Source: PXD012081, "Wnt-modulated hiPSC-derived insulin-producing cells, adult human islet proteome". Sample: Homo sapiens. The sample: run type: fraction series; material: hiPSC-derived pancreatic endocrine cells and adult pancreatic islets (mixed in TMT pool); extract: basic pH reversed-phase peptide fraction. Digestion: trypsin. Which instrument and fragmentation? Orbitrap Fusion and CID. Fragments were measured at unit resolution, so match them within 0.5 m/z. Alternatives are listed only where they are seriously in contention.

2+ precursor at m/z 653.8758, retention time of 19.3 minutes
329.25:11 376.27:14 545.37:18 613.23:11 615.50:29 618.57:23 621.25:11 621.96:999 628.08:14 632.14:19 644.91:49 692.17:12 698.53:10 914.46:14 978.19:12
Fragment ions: 376.27 y1 +K(tmt), 615.50 y4 +PAA, 644.91 prec-18^2
Proposed peptide: (tmt)-VSEM(ox)PAAK(tmt), 0.90
Elemental formula: C51[13C]8H101N11[15N]2O17S
Calculated mass: 1305.7368 Da
Cleavages seen: 2 of 7
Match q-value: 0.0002
From protein: General transcription factor IIF subunit 1 (GTF2F1, P35269)
Protein's organism: Homo sapiens